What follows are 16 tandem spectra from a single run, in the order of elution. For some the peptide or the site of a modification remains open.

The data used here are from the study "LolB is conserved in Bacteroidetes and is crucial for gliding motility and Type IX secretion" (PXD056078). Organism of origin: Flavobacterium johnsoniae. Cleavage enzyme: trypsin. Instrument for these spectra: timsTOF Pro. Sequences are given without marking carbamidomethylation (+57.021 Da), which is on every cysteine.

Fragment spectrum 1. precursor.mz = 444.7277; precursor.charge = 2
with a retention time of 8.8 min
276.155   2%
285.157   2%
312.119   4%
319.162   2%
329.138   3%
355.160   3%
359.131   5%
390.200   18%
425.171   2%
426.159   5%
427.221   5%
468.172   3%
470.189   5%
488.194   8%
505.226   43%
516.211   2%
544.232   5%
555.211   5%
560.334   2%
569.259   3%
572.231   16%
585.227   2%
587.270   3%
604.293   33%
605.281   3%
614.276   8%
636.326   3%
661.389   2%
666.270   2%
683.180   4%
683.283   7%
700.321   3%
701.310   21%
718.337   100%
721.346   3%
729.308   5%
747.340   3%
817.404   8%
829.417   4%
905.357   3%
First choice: AVNVDNEK, probability 99%
Stretches of unproven order: E7-K8
Marked peaks:
  718.34 y_6
  505.23 y_4
  604.29 y_5
  701.31 y_6-NH3
  390.20 y_3
  488.19 y_4-NH3
  817.40 y_7
  587.27 y_5-NH3
  700.32 y_6-H2O
  285.16 b_3
  276.16 y_2

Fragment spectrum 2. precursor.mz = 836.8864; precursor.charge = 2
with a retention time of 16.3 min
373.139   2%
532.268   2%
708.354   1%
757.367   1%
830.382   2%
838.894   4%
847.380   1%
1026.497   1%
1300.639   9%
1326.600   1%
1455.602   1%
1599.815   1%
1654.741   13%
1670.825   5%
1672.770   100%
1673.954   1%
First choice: QEDPKEVAEDANEAK, probability 90%
Stretches of unproven order: Q1-D3, P4-V7, A8-D10, A11-N12, A14-K15
Marked peaks:
  1672.77 parent
  1300.64 y_12
  532.27 y_5
  373.14 b_3
  1455.60 b_13
  847.38 y_8
  1326.60 b_12

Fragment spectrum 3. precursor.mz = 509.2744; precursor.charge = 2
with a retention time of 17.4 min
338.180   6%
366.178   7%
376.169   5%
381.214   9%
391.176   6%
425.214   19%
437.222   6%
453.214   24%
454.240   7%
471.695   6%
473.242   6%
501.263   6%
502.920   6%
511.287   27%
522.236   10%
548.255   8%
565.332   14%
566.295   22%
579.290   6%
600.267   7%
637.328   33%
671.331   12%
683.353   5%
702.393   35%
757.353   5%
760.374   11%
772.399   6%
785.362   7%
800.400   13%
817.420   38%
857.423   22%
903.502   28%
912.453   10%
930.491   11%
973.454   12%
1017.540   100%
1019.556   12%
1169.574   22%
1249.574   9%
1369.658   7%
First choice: SIDHIAYAK, probability 99%
Stretches of unproven order: A8-K9
Marked peaks:
  1017.54 parent
  817.42 y_7
  702.39 y_6
  637.33 b_6
  453.21 b_4
  566.30 b_5
  425.21 a_4
  565.33 y_5
  800.40 b_7
  930.49 y_8
  381.21 y_3
  366.18 internal-IDH
  772.40 a_7

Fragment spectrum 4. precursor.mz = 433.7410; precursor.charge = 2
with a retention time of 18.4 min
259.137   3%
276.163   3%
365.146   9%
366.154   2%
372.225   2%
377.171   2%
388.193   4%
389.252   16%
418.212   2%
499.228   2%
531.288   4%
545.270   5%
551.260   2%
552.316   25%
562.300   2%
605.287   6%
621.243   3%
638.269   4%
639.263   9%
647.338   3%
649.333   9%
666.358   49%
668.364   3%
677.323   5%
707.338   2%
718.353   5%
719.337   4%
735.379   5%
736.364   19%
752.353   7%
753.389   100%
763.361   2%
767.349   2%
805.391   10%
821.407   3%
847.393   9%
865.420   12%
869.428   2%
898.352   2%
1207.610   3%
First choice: ISNYITR, probability 99%
Stretches of unproven order: T6-R7
Marked peaks:
  753.39 y_6
  666.36 y_5
  552.32 y_4
  736.36 y_6-NH3
  389.25 y_3
  649.33 y_5-NH3
  365.15 internal-SNY
  735.38 y_6-H2O
  276.16 y_2
  259.14 y_2-NH3
  372.23 y_3-NH3

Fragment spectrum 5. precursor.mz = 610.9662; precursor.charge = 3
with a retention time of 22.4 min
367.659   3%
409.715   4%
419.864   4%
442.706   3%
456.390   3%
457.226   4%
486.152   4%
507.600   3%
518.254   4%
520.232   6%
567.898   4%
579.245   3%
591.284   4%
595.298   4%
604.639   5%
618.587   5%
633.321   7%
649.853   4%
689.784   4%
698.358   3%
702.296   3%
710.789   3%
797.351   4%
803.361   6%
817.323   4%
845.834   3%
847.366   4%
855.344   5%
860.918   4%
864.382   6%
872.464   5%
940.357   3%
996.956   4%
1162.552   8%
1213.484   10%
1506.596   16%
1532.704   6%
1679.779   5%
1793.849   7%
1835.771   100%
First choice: LNDTHQSLSTTITDER, probability 30%; else INDTHQSLSTTITDER, probability 30%; else something unlisted, probability 40%
Marked peaks, taking the likeliest candidate:
  633.32 y_5
  520.23 y_4
  591.28 b_11-NH3^2

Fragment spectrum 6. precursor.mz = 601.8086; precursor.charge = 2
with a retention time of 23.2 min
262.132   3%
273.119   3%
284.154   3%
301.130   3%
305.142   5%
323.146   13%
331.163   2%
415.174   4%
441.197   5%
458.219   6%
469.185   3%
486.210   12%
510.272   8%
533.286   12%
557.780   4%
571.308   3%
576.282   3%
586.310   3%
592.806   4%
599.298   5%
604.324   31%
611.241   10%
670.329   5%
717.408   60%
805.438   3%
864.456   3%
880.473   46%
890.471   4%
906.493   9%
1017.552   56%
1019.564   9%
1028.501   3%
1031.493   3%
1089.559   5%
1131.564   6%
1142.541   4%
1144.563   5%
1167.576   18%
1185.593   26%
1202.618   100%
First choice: ANHYLAQMVR, probability 99%
Stretches of unproven order: N2-H3, Q7-V9
Marked peaks:
  1202.62 parent
  717.41 y_6
  880.47 y_7
  604.32 y_5
  323.15 b_3
  533.29 y_4
  486.21 b_4
  1131.56 y_9
  670.33 b_6
  599.30 b_5
  592.81 parent-H2O^2
  415.17 internal-NHY
  557.78 y_9-NH3^2
  469.19 b_4-NH3
  301.13 internal-HY
  1028.50 b_9

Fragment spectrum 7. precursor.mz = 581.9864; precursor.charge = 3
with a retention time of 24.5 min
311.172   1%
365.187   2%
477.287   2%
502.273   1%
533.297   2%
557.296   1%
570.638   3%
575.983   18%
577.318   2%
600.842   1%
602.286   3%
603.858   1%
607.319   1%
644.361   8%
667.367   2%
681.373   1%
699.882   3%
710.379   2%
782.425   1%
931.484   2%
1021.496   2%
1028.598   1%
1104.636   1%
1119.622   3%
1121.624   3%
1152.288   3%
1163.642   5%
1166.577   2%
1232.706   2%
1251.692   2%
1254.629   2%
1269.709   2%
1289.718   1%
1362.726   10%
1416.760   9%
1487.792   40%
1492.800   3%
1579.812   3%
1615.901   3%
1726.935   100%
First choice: QKAESLRPQVLEMSK, probability 99%
From protein: asparagine synthase (glutamine-hydrolyzing) (SAMN05444388_10610, A0A1M5PQH6)
Residues: 12-26
Stretches of unproven order: L6-R7, P8-V10, L11-E12, M13-K15
Marked peaks:
  1487.79 y_13
  575.98 parent-H2O^3
  1362.73 b_12-NH3
  1416.76 y_12
  644.36 y_11^2
  1492.80 b_13-H2O
  1615.90 y_14
  1579.81 b_14-H2O
  699.88 y_12-H2O^2
  1119.62 b_10-H2O
  365.19 y_3
  1232.71 b_11-H2O
  931.48 y_8
  1269.71 y_11-H2O
  681.37 b_12-H2O^2
  600.84 y_10^2
  311.17 b_3-NH3
  607.32 y_5

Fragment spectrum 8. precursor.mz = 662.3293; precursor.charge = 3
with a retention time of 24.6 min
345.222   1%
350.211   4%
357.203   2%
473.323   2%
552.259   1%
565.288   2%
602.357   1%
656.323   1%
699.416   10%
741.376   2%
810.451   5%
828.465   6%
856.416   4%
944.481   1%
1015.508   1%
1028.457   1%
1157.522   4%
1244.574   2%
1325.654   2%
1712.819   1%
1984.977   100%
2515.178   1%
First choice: TGRPETVDWDEPEKVAR, probability 90%
From protein: Lipoyl synthase (lipA, A5FNF9)
Residues: 79-95
Stretches of unproven order: T1-V7, W9-D10, V15-R17
Marked peaks:
  1984.98 parent
  699.42 y_6
  828.47 y_7
  810.45 y_7-H2O
  856.42 b_8
  1157.52 b_10
  350.21 y_6^2
  473.32 y_4
  1325.65 y_11-H2O
  1244.57 y_10
  741.38 b_7
  565.29 y_9^2
  345.22 y_3
  656.32 parent-H2O^3
  602.36 y_5

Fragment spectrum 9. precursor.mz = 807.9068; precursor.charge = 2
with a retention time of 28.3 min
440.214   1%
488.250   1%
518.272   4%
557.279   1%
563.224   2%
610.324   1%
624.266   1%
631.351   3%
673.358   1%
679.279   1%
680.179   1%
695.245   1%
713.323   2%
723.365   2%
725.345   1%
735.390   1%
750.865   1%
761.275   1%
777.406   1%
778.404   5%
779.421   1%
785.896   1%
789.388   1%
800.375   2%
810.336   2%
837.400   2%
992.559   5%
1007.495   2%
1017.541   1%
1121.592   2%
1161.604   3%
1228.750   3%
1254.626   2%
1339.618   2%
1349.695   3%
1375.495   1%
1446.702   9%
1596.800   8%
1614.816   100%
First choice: TYDDKTIFITQNR, probability 90%
From protein: Phosphatidylglycerol lysyltransferase (SAMN05444388_104400, A0A1M5N2N8)
Residues: 578-590
Stretches of unproven order: T1-K5, T6-I7, T10-R13
Marked peaks:
  1614.82 parent
  992.56 y_8
  518.27 y_4
  631.35 y_5
  837.40 b_7

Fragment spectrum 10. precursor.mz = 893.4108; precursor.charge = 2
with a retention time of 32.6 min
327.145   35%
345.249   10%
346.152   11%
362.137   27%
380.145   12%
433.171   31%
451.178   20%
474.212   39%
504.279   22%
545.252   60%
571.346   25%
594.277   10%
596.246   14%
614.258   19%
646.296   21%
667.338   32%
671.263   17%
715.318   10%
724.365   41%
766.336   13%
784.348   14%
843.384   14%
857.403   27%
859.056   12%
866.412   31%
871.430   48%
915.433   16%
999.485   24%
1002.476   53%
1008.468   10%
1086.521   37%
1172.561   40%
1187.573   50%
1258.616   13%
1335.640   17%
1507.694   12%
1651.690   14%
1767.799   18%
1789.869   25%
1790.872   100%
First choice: DYTAYGISNDDPEVVK, probability 99%
From protein: Glycosidase (SAMN05444388_105341, A0A1M5PF01)
Residues: 103-118
Stretches of unproven order: D1-T3, N9-D11, P12-E13, V14-K16
Marked peaks:
  1002.48 y_9
  1172.56 y_11
  433.17 b_4-H2O
  362.14 b_3-H2O
  571.35 y_5
  451.18 b_4
  1335.64 y_12
  671.26 b_6
  915.43 y_8
  596.25 b_5-H2O
  784.35 b_7
  766.34 b_7-H2O
  380.15 b_3
  345.25 y_3

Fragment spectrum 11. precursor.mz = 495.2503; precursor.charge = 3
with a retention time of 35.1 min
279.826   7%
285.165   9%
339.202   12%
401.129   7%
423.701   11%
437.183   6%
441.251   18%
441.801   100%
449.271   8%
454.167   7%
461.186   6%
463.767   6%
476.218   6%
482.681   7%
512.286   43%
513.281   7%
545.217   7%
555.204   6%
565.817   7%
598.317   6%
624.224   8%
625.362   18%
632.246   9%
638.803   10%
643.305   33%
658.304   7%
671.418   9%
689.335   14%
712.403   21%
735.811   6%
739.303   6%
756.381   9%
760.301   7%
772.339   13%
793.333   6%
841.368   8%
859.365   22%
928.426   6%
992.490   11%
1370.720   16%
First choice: NIKGDDESLAFFK, probability 90%
From protein: Ankyrin repeat-containing protein (SAMN05444388_10890, A0A1M5RBX3)
Residues: 84-96
Stretches of unproven order: N1-D6, F11-K13
Marked peaks:
  512.29 y_4
  643.31 b_6
  859.37 b_8
  712.40 y_6
  625.36 y_5
  441.25 y_3
  772.34 b_7
  339.20 b_3-NH3
  841.37 b_8-H2O

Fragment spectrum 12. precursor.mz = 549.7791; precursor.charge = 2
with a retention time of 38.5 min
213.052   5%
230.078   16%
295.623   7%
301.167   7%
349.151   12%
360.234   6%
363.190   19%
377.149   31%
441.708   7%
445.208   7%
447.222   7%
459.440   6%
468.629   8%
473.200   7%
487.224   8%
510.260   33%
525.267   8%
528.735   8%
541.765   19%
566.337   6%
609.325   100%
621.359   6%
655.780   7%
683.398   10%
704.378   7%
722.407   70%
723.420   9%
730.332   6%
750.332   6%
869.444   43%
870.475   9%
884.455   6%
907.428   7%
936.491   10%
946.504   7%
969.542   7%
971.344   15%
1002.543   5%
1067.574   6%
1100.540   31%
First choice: DNFIVFSEK, probability 99%
From protein: Alpha/beta hydrolase (SAMN05444388_10474, A0A1M5M7I6)
Residues: 70-78
Stretches of unproven order: D1-N2, S7-K9
Marked peaks:
  609.33 y_5
  722.41 y_6
  510.26 y_4
  377.15 b_3
  363.19 y_3
  230.08 b_2
  349.15 a_3
  473.20 b_4-NH3
  213.05 b_2-NH3

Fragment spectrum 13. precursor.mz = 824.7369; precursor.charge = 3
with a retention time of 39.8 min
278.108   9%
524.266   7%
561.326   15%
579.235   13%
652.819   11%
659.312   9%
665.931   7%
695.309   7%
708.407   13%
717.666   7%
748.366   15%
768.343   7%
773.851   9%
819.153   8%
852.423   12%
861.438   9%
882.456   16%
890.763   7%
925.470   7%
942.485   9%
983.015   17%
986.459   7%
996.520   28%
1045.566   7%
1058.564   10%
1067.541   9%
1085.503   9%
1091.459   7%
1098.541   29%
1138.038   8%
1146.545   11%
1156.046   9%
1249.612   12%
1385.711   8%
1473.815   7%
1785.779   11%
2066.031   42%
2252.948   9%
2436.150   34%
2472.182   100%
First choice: YNETDFKTGIGYSNSSFSSVLR, probability 90%
Stretches of unproven order: Y1-N2, T4-D5, F6-Y12, S18-R22
Marked peaks:
  2066.03 y_19
  996.52 y_9
  882.46 y_8
  561.33 y_5
  708.41 y_6
  1146.55 y_21-NH3^2
  278.11 b_2
  925.47 y_17^2
  695.31 b_12^2

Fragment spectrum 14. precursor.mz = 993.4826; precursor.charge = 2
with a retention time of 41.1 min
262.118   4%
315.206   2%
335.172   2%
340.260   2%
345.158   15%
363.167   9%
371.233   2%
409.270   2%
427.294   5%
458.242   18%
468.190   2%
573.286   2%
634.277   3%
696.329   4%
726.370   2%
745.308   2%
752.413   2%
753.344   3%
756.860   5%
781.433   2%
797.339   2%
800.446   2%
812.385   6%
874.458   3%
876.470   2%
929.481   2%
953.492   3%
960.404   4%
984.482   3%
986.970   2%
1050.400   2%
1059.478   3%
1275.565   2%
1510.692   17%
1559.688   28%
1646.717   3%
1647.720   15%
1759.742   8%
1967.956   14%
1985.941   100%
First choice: LLLSPGMSQVYYGDESAR, probability 90%
Stretches of unproven order: P5-Q9, G13-R18
Marked peaks:
  1559.69 y_14
  427.29 b_4
  960.40 y_8
  1646.72 y_15
  1059.48 y_9
  984.48 parent-H2O^2
  634.28 y_6
  340.26 b_3
  781.43 b_8-H2O
  797.34 y_7

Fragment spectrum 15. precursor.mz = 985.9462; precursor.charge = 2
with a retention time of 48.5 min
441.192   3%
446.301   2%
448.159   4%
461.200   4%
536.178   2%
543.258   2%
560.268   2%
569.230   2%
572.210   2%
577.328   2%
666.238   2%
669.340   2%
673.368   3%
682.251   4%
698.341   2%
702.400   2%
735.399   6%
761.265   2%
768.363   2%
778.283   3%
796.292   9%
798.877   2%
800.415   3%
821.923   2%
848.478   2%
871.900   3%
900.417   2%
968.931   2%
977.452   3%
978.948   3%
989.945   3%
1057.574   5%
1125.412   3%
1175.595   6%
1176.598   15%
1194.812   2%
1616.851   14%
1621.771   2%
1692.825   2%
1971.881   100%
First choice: GDGMSSFNPDDIASMSVLK, probability 90%
From protein: TonB-linked outer membrane protein, SusC/RagA family (SAMN05444388_12128, A0A1M5VZ16)
Residues: 205-223
Stretches of unproven order: G1-F7, P9-D11, A13-S14, S16-K19
Marked peaks:
  796.29 b_8
  735.40 y_7
  1175.60 y_11
  682.25 b_7
  778.28 b_8-H2O
  848.48 y_8
  446.30 y_4
  577.33 y_5

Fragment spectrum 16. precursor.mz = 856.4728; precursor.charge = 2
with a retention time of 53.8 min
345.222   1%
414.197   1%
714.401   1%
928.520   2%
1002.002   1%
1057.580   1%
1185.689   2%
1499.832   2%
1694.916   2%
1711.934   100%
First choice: NVAELEKDLQNLLGR, probability 90%
Stretches of unproven order: N1-A3, L5-K7, D8-L12, L13-R15
Marked peaks:
  1711.93 parent
  928.52 y_8
  345.22 y_3
  414.20 b_4
  714.40 y_12^2